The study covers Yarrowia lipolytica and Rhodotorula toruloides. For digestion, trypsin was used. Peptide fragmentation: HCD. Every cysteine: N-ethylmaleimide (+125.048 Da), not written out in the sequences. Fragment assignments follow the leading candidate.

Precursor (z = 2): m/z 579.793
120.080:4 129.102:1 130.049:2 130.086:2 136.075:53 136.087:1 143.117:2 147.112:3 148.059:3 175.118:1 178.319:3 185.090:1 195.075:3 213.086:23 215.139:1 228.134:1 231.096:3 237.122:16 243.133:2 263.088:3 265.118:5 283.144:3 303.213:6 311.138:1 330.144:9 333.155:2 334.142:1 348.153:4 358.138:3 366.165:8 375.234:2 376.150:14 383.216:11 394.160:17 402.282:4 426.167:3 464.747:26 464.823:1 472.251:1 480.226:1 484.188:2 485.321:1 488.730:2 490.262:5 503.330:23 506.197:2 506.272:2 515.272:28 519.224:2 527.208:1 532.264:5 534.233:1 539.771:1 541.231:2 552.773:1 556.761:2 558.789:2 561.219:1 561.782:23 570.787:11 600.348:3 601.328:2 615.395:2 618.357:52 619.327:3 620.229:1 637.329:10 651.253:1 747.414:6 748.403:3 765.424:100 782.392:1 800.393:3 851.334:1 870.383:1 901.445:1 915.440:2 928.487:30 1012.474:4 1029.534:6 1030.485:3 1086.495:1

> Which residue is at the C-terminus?
Lysine (K).

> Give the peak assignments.
765.424 is y6, 136.075 is imm Y, 618.357 is y5, 928.487 is y7, 515.272 is y8++, 464.747 is y7++, 213.086 is b2-H2O, 503.330 is y4, 394.160 is b3, 237.122 is internal TY-CO, 376.150 is b3-H2O, 383.216 is y6++, 570.787 is parent-H2O++, 366.165 is a3, 747.414 is y6-H2O, 303.213 is y2, 1029.534 is y8, 265.118 is internal TY, 1012.474 is b8, 402.282 is y3, 120.080 is imm F, 283.144 is internal YF-CO, 748.403 is y6-NH3, 147.112 is y1, 600.348 is y5-H2O, 231.096 is b2, 426.167 is internal YFD, 130.049 is b1, 601.328 is y5-NH3, 541.231 is b4, 130.086 is y1-NH3, 311.138 is internal YF, 129.102 is y1-H2O, 472.251 is internal DTVR, 485.321 is y4-H2O

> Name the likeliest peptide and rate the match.
[Acetyl]-STYFDTVRK
Confidence in the match: 99%
Also possible: none in contention